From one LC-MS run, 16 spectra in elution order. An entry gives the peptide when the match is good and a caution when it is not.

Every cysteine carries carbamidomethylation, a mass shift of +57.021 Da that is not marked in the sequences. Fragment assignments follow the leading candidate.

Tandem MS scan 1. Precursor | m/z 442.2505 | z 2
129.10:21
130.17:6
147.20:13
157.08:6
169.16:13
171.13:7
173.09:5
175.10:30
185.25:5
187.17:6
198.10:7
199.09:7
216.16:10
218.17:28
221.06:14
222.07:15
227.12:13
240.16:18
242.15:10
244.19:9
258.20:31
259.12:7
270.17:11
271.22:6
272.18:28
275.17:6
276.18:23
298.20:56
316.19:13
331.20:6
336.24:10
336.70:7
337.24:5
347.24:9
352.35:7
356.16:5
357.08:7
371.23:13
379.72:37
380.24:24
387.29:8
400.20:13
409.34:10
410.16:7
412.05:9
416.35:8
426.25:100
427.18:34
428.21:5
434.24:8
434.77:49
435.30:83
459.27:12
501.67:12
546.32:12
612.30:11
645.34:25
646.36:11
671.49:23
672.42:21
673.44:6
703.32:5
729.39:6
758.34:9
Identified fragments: no ion series assigned
Best match: not identified

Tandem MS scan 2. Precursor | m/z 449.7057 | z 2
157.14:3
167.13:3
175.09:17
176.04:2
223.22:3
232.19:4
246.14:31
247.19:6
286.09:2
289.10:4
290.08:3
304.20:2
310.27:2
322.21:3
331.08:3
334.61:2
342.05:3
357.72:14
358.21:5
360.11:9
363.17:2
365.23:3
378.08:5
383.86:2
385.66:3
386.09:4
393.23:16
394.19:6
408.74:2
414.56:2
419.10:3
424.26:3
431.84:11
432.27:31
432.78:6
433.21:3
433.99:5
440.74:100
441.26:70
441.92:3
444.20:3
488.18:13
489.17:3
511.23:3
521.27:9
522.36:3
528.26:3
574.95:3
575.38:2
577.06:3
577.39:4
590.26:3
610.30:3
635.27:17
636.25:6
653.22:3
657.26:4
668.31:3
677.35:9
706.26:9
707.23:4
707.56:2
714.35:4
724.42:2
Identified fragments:
175.09,y1 +R
246.14,y2 +A
393.23,y3 +F
521.27,y4 +Q
668.31,y5 +M(ox)
378.08,b3 +ETM(ox)
653.22,b5 +QF
157.14,y1-H2O
360.11,b3-H2O
488.18,b4-H2O
635.27,b5-H2O
706.26,b6-H2O
440.74,precursor-H2O 2+
522.36,y4 M+1
Best match: ETM(ox)QFAR (good)

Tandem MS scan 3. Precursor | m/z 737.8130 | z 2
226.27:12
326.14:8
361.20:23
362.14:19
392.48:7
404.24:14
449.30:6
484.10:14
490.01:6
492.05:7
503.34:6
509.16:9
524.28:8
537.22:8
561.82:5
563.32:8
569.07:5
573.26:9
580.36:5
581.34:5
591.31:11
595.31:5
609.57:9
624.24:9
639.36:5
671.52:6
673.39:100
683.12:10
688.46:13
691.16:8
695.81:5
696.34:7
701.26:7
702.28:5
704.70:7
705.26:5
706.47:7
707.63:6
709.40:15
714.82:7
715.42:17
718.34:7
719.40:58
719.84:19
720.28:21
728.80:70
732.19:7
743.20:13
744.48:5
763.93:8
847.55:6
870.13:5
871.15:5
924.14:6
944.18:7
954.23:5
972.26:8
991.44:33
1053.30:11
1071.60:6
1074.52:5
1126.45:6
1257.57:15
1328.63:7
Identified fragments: no ion series assigned
Best match: unidentified

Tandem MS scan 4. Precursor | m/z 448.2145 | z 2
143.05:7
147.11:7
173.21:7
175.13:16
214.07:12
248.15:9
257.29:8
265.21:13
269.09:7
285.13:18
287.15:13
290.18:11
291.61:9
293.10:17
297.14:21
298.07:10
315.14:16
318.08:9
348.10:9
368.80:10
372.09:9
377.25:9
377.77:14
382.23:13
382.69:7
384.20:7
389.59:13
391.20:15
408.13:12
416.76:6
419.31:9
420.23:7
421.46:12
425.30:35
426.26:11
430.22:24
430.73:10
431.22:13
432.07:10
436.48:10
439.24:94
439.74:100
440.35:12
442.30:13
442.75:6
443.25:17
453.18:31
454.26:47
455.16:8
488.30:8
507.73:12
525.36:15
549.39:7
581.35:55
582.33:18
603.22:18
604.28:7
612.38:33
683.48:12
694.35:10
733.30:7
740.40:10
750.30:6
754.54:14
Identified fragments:
175.13,y1 +R
290.18,y2 +D
453.18,y3 +Y
581.35,y4 +Q
694.35,y5 +L
391.20,y6 2+ +S
315.14,b4
443.25,b5 +Q
297.14,b4-H2O
425.30,b5-H2O
439.24,precursor-H2O 2+
426.26,b5-H2O M+1
582.33,y4 M+1
Best match: GGSLQYDR (firm)

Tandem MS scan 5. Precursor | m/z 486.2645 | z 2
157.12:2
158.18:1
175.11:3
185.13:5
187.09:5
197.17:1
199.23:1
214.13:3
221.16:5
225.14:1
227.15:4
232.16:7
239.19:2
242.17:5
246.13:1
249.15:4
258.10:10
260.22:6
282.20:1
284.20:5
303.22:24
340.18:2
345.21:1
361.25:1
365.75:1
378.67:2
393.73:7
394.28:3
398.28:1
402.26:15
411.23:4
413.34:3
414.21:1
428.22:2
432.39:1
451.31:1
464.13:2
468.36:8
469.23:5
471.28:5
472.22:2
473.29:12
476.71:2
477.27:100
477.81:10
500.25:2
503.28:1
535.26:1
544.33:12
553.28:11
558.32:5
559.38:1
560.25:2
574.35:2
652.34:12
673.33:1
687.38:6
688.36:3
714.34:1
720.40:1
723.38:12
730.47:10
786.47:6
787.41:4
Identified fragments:
175.11,y1 +R
232.16,y2 +G
303.22,y3 +A
402.26,y4 +V
473.29,y5 +A
544.33,y6 +A
730.47,y8 +GE
242.17,b2 +QL
157.12,y1-H2O
411.23,b4-NH3
553.28,b6-NH3
652.34,b7-NH3
723.38,b8-NH3
471.28,a5
477.27,precursor-H2O 2+
Best match: QLGEAAVAGR (firm)

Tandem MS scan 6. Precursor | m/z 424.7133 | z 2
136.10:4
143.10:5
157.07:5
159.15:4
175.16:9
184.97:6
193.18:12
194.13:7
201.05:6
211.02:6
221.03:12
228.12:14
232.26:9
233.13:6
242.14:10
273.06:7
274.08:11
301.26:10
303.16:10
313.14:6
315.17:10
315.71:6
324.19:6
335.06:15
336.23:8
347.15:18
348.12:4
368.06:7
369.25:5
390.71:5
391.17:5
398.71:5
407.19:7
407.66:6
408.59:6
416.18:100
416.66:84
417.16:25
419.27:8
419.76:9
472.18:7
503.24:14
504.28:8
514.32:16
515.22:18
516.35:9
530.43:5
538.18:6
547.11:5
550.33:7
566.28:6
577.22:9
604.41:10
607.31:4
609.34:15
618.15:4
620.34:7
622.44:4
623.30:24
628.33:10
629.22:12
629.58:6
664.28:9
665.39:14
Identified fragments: no ion series assigned
Best match: not identified

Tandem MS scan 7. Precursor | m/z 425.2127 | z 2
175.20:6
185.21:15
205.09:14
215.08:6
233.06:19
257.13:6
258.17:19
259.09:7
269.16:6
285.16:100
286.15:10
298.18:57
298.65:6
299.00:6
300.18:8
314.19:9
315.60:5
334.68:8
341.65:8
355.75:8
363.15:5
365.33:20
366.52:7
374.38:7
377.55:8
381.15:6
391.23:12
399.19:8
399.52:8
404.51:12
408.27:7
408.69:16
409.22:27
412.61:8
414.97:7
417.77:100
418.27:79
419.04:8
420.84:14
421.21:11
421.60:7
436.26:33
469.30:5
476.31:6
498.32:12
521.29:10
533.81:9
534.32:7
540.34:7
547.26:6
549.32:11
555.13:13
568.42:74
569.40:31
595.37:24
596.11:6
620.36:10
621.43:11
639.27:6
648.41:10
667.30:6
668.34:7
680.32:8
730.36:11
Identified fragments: no ion series assigned
Best match: no confident match

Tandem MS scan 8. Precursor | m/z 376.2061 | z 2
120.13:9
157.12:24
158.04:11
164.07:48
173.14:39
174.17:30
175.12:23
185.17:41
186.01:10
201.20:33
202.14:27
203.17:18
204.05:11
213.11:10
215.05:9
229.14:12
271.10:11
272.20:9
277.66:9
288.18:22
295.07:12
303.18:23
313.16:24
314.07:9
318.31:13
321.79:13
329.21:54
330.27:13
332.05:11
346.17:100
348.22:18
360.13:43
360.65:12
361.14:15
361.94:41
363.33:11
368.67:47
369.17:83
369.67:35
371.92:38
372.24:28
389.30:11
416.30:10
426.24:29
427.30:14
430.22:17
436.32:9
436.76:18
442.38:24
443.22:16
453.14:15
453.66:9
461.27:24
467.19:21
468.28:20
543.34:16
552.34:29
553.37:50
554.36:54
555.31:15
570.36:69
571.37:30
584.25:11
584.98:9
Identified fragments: no ion series assigned
Best match: no peptide assigned

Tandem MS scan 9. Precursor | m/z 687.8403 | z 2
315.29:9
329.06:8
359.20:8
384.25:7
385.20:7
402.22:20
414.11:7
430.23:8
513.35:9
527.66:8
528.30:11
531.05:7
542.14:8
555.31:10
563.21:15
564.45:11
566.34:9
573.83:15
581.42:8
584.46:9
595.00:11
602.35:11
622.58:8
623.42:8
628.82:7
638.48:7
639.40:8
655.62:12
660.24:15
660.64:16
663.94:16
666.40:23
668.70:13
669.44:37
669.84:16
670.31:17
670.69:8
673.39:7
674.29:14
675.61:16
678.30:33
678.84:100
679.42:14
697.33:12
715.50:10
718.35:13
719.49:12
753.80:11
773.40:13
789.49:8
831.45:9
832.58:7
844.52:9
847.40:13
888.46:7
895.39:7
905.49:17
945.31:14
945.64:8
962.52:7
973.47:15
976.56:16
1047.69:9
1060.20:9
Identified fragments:
315.29,y3 +PAK
402.22,y4 +S
660.24,y6 +EE
773.40,y7 +L
945.64,y9 +TA
595.00,y12 2+ +TAA
359.20,b4
430.23,b5 +A
602.35,b7 +TA
715.50,b8 +L
973.47,b10 +EE
384.25,y4-H2O
385.20,y4-NH3
697.33,b8-H2O
513.35,b6-H2O or y5-H2O
844.52,y8 or b9
678.84,precursor-H2O 2+
Best match: GETAATALEESPAK (good)

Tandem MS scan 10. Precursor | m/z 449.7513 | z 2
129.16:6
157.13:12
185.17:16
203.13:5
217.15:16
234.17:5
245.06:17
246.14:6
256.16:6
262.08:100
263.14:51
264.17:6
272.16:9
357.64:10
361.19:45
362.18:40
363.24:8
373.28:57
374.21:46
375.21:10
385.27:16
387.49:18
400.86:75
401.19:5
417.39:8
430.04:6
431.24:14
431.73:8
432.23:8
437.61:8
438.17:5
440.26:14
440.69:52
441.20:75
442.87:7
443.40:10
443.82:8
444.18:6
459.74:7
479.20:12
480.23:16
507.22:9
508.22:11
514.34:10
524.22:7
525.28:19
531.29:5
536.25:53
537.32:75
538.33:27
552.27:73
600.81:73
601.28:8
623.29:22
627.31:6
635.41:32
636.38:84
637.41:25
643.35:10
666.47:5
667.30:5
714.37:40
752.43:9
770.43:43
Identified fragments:
272.16,y2 +PR
643.35,y5 +EEL
714.37,y6 +A
357.64,y6 2+
185.17,b2 +AL
256.16,b3 +A
627.31,b6 +EEL
157.13,a2 or y1-H2O
385.27,y3 or b4
514.34,y4 or b5
440.69,precursor-H2O 2+
Best match: ALAEELPR (tentative)

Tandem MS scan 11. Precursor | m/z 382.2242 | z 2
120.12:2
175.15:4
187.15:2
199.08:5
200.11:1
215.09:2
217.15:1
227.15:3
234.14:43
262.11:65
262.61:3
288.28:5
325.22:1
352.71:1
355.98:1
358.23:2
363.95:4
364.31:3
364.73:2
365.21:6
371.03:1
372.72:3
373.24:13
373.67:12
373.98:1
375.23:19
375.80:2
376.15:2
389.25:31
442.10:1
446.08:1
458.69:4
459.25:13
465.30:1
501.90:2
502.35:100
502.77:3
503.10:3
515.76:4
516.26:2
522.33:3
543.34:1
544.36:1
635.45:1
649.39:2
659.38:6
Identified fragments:
175.15,y1 +R
262.11,y2 +S
375.23,y3 +L
522.33,y4 +F
389.25,b4
502.35,b5 +L
358.23,y3-NH3
373.24,precursor-H2O 2+
Best match: GALFLSR (fair)

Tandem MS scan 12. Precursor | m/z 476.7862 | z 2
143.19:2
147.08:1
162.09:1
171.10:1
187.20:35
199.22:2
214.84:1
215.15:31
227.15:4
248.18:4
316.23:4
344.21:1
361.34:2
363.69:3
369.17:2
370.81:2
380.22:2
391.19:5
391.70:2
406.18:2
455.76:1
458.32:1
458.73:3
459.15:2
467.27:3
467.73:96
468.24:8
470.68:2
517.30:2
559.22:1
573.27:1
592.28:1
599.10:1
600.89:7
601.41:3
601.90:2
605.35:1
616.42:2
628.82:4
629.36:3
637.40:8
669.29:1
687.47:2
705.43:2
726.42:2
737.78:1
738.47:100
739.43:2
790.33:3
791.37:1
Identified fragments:
248.18,y2 +TK
637.40,y5 +YLL
738.47,y6 +T
215.15,b2 +TL
316.23,b3 +T
687.47,b6-H2O
187.20,a2
467.73,precursor-H2O 2+
739.43,y6 M+1
Best match: TLTYLLTK (fair)

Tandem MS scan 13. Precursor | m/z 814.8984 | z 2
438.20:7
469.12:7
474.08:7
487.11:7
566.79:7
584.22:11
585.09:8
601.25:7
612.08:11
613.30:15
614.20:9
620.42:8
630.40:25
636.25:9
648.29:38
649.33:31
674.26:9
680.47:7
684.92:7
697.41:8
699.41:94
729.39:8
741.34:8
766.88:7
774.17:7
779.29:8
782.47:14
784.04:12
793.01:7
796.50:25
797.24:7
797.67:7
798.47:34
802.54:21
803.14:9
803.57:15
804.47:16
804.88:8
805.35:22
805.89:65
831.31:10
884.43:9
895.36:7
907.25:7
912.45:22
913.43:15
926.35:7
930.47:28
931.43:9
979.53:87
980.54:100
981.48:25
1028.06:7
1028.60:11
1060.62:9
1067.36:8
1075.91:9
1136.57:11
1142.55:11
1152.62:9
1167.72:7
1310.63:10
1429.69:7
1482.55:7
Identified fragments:
699.41,y6
798.47,y7 +V
1028.60,y9 +TE
1429.69,y12 +TWN
487.11,b4
601.25,b5 +N
831.31,b7 +TE
930.47,b8 +V
1310.63,y11-H2O
584.22,b5-NH3
912.45,b8-H2O
674.26,a6
1142.55,b10 or y10
805.89,precursor-H2O 2+
931.43,b8 M+1
Best match: AQTWNTEVPDLQAR (good)

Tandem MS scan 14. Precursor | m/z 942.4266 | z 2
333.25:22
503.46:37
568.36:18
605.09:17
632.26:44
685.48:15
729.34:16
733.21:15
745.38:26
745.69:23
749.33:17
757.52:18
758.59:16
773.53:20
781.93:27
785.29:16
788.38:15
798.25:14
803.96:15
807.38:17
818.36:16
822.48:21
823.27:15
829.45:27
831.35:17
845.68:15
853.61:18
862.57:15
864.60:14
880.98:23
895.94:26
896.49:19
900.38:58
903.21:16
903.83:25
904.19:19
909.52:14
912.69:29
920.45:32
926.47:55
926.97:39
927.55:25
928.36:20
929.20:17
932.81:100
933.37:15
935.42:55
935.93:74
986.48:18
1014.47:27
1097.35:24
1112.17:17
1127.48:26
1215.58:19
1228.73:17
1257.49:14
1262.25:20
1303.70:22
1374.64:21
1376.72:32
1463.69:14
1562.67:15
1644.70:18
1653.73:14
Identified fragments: no ion series assigned
Best match: unassigned

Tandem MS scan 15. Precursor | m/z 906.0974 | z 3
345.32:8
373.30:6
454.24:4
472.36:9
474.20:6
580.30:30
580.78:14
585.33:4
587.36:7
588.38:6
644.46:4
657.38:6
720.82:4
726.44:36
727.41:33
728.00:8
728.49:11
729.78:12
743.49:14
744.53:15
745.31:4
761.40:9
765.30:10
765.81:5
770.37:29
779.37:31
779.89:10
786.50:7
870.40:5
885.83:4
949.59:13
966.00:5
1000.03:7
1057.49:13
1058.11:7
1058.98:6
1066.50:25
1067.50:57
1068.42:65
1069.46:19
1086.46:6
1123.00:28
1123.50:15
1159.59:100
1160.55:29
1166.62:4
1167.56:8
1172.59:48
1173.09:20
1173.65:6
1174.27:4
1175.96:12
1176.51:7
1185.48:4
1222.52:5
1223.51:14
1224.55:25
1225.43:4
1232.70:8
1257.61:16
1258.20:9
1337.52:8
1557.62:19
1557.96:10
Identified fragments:
472.36,y4
585.33,y12 2+
949.59,y20 2+
345.32,b3 +CAL
1232.70,b12
1123.50,b23 2+
454.24,y4-H2O
765.30,b15-H2O 2+
Best match: CALQVCSGAADVAFPPSGAGAWAPLSR (speculative); or NMITGASSMDGAILVVSAPDGPMPQTR (speculative)
More than one peptide fits the precursor and some of the fragments.

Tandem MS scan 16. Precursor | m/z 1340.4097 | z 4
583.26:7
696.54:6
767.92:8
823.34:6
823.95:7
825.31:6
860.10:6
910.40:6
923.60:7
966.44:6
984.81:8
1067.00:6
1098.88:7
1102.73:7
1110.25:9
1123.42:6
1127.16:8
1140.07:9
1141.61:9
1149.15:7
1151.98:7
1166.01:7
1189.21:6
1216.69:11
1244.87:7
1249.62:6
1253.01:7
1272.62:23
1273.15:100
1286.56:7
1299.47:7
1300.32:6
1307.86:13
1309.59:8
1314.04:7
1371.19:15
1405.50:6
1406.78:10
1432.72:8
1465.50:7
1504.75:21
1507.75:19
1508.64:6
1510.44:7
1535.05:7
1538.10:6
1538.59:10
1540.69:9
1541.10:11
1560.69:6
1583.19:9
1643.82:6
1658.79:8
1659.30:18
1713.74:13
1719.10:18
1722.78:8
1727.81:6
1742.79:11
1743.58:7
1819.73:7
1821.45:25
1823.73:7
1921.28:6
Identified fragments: no ion series assigned
Best match: unidentified

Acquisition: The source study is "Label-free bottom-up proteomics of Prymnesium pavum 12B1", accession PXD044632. Sample from Prymnesium parvum. Sample details: strain: 12B1; material: lyophilized cell pellet; extract: tryptic peptides (urea/SDS lysate). Enzymatic digestion was performed using trypsin. Mass spectrometer Orbitrap Fusion, fragmentation CID. Low-resolution MS/MS; allow 0.5 m/z on fragment masses.